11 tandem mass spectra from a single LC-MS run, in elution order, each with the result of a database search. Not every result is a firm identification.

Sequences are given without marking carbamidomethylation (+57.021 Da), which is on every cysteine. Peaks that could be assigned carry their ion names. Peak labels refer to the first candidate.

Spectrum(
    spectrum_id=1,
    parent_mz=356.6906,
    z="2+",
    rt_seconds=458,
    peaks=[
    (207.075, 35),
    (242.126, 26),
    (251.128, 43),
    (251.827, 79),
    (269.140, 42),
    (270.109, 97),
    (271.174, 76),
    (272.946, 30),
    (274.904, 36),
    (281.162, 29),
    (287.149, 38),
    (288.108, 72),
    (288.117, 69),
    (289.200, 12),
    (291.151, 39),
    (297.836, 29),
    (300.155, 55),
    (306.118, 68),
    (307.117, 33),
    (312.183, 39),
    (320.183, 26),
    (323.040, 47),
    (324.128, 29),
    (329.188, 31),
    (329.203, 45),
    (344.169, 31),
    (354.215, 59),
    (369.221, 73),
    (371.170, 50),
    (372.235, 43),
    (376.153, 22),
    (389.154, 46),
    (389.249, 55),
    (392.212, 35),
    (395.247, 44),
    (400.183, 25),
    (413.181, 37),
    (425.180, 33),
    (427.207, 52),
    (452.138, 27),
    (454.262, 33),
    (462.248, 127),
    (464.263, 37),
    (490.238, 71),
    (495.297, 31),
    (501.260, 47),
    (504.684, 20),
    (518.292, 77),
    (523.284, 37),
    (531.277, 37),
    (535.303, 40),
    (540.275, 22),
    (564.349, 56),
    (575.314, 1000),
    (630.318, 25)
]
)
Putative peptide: unknown

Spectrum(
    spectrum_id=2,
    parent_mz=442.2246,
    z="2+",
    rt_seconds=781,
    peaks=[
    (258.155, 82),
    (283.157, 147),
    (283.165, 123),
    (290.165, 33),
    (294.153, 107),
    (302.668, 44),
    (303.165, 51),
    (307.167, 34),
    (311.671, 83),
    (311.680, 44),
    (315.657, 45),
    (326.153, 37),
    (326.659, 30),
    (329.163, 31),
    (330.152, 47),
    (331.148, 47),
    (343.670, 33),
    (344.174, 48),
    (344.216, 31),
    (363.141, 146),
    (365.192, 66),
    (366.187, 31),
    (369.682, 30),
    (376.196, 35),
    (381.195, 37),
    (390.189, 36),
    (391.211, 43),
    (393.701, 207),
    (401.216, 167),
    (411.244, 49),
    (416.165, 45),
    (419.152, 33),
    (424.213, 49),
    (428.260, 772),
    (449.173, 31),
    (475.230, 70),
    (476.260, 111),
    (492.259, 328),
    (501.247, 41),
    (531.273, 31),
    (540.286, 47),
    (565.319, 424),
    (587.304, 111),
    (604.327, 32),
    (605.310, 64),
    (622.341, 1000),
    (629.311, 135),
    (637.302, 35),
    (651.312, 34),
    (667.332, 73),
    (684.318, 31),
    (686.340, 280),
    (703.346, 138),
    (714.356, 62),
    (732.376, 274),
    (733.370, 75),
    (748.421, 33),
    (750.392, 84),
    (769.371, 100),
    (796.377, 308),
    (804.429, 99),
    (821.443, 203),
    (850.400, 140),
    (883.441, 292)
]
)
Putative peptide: unknown

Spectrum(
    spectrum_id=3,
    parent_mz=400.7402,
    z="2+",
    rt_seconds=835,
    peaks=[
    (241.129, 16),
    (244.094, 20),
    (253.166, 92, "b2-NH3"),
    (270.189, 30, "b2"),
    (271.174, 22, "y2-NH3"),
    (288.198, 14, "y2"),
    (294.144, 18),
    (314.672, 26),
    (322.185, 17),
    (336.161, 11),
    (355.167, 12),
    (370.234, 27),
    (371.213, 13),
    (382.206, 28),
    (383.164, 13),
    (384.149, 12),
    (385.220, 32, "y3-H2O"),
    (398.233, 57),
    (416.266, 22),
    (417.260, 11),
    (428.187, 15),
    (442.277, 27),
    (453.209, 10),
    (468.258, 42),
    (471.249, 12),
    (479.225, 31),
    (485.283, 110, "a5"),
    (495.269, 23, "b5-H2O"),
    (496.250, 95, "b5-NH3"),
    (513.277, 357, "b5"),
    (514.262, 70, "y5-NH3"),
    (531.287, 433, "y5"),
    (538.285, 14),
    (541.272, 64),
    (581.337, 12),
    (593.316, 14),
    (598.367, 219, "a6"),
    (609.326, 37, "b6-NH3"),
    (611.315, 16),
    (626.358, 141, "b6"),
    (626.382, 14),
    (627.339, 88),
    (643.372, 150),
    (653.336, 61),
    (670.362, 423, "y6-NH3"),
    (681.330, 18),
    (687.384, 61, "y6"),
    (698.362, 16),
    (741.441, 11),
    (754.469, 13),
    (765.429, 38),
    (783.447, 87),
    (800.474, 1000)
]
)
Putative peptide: LRGADLR
Match probability: 0.60
Other contenders: other (prob. 0.40)

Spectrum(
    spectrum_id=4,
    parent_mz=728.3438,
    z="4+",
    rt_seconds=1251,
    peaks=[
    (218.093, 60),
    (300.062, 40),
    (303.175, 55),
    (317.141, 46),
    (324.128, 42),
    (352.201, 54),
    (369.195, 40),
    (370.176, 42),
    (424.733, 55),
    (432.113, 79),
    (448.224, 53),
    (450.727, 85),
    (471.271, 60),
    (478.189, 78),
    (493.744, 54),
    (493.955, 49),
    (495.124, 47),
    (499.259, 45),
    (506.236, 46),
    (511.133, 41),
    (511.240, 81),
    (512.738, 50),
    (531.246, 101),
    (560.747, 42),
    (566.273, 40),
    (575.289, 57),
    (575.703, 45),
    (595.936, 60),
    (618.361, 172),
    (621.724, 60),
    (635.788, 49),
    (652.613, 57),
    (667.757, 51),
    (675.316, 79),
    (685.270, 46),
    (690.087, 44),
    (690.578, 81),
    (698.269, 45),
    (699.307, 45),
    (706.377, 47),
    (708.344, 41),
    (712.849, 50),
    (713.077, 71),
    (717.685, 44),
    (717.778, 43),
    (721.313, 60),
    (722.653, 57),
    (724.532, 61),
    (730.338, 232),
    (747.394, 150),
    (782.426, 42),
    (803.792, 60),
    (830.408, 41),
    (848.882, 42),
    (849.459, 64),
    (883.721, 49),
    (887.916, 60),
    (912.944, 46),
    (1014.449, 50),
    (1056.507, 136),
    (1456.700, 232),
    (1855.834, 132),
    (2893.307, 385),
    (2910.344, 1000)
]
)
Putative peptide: no confident match

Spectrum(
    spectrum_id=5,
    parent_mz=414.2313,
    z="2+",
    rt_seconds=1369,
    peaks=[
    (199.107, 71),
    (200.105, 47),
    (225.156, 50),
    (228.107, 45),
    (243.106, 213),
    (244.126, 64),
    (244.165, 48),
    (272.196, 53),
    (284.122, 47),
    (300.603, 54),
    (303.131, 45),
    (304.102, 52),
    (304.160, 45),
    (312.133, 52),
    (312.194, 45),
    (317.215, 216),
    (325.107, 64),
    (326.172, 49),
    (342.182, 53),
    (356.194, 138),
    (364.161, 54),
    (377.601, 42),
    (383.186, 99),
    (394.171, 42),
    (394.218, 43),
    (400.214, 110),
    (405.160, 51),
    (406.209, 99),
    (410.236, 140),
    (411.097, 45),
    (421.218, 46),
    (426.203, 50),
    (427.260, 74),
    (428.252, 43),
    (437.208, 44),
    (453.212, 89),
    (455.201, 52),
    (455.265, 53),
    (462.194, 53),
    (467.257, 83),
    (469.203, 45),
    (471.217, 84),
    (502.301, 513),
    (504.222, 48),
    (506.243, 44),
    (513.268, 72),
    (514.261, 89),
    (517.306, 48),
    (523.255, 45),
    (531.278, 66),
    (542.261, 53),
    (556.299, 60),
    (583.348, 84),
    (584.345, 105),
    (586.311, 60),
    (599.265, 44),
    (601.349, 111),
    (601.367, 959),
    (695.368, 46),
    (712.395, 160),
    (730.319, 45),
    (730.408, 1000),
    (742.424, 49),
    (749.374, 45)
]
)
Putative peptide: no reliable match

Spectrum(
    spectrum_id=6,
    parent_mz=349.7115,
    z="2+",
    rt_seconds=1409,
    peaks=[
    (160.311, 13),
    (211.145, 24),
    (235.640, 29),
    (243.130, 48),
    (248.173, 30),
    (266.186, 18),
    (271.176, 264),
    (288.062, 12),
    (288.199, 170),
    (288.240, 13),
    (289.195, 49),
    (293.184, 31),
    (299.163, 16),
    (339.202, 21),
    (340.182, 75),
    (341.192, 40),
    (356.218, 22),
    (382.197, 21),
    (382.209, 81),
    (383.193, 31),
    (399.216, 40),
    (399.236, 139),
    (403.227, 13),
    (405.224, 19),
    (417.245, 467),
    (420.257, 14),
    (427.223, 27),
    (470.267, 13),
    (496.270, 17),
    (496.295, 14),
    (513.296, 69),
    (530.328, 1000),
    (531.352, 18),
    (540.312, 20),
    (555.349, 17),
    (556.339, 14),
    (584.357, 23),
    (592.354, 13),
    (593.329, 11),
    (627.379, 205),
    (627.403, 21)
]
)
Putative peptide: not identified

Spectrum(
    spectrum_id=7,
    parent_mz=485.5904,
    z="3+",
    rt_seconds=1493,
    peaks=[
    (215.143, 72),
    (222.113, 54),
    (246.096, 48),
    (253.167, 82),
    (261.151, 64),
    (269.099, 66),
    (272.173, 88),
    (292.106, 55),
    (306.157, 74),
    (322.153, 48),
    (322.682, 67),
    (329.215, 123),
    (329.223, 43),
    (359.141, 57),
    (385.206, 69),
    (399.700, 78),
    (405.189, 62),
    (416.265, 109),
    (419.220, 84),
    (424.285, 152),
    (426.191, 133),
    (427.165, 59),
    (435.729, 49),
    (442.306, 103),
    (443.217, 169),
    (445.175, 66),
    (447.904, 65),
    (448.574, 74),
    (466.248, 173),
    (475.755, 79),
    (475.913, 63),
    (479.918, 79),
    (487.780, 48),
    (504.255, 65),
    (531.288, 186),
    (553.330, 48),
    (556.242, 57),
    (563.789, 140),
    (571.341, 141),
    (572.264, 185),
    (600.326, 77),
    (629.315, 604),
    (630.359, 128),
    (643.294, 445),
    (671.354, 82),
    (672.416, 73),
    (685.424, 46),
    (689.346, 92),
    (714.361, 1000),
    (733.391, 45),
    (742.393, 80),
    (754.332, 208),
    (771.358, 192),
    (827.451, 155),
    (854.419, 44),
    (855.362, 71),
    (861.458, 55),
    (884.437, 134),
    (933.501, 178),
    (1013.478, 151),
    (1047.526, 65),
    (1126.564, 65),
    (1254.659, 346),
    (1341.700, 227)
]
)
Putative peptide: none found

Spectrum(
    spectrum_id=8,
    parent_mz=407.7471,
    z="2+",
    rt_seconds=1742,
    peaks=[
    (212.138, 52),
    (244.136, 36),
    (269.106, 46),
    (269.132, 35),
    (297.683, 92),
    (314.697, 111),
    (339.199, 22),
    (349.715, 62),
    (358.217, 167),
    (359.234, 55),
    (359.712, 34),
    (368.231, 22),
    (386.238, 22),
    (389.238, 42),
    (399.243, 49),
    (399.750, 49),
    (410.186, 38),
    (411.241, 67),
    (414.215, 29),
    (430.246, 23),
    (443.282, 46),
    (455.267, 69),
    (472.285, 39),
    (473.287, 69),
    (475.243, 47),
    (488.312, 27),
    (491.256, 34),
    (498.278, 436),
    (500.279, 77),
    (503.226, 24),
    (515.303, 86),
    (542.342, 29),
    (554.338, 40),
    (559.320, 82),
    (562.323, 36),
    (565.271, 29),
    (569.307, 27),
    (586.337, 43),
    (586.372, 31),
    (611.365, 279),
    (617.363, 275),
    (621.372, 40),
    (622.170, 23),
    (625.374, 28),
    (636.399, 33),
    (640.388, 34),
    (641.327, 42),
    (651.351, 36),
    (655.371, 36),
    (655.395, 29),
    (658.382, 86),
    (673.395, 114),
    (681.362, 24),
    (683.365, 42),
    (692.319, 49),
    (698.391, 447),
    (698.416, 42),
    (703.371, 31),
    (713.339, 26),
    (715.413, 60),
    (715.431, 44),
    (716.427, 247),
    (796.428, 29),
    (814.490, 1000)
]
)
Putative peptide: not identified

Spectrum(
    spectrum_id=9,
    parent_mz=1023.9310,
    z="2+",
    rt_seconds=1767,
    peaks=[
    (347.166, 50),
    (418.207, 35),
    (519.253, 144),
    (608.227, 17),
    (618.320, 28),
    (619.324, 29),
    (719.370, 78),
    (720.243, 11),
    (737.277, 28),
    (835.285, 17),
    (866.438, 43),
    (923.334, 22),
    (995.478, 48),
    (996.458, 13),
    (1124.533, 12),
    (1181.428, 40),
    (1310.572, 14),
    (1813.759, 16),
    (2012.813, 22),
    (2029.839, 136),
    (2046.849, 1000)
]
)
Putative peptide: unassigned

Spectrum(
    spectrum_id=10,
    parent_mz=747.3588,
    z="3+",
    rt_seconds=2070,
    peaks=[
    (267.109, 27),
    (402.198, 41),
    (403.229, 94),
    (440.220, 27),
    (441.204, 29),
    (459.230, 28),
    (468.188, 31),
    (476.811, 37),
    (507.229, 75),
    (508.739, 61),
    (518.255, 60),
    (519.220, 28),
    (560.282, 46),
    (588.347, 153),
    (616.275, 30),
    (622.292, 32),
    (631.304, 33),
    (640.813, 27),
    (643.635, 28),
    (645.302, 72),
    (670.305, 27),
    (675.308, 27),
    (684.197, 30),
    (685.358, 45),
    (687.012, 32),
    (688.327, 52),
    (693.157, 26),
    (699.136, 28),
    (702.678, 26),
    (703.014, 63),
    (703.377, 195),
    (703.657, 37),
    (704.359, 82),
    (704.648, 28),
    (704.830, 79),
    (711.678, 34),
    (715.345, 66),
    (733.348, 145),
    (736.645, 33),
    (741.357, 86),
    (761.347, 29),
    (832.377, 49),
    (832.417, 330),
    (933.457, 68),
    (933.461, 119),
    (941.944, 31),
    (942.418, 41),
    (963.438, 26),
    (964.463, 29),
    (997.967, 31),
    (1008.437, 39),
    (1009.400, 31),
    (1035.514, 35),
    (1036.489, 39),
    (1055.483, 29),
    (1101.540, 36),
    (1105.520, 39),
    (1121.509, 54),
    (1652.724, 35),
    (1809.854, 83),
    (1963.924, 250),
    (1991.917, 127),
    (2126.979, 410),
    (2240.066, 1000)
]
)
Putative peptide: no reliable match

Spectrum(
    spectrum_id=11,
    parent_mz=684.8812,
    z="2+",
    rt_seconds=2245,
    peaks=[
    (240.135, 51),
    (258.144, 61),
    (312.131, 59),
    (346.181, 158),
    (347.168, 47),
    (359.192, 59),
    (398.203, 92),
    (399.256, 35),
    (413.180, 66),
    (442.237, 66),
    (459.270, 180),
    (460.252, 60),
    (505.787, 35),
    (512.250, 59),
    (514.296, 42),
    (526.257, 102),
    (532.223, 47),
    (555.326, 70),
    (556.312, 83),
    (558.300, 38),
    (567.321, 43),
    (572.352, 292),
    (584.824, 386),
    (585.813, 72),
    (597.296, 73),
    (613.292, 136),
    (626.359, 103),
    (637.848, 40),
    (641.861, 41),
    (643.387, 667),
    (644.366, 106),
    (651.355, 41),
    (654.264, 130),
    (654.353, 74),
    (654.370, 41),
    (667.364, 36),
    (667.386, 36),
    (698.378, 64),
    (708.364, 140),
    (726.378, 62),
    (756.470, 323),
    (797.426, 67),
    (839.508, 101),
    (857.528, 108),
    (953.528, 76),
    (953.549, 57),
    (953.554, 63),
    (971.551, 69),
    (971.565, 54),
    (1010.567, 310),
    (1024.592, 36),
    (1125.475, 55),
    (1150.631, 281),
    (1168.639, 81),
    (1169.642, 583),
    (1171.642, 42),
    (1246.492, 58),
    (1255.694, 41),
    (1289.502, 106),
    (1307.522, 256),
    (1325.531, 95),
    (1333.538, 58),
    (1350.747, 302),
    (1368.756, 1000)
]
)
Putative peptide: unknown

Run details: The biological source of the sample is Caulobacter vibrioides NA1000. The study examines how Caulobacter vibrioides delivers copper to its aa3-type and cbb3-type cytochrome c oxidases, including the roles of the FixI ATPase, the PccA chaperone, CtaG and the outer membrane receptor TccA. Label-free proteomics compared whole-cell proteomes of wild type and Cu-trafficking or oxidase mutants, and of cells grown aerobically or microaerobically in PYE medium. Recorded for this sample: strain: NA1000; material: whole cells. The sample was digested using trypsin. The experiment used timsTOF Pro as its mass spectrometer.